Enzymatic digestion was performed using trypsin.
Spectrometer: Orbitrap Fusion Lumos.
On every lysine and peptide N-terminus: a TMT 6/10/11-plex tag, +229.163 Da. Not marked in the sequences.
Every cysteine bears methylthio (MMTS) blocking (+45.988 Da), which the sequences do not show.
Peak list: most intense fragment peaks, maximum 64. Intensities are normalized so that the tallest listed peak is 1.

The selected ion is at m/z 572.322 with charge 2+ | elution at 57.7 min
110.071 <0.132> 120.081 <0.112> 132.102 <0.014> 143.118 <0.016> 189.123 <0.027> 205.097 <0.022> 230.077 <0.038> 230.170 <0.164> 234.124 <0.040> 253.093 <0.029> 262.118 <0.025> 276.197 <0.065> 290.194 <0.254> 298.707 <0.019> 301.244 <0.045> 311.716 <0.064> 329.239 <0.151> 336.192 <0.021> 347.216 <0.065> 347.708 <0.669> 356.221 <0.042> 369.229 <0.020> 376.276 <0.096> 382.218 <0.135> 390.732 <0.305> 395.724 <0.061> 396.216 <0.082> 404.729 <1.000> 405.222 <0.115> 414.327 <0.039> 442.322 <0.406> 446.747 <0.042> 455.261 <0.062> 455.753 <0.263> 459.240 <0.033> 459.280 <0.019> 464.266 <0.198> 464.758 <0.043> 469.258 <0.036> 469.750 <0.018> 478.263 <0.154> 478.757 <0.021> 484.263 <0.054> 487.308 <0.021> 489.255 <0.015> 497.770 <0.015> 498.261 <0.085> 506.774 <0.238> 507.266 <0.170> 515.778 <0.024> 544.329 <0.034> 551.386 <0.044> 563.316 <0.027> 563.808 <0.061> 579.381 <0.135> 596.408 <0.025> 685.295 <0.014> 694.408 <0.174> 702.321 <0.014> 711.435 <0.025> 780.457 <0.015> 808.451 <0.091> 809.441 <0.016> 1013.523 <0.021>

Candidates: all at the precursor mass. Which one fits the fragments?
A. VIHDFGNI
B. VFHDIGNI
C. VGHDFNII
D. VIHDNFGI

D, i.e. VIHDNFGI.

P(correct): 0.99
Peak identities:
110.071	H immonium
120.081	F immonium
132.102	y1+
189.123	y2+
205.097	FG internal
230.077	DN internal
230.170	cleaved tag
234.124	NF-CO internal
253.093	HD internal
262.118	NF internal
301.244	a1+
329.239	b1+
336.192	y3+
347.708	b4++
395.724	b5-H2O++
396.216	b5-NH3++
404.729	b5++
414.327	a2+
442.322	b2+
469.258	b6-H2O++
469.750	b6-NH3++
478.263	b6++
497.770	b7-H2O++
498.261	b7-NH3++
506.774	b7++
551.386	a3+
563.316	parent-H2O++
563.808	parent-NH3++
579.381	b3+
685.295	y6-NH3+
694.408	b4+
702.321	y6+
780.457	a5+
808.451	b5+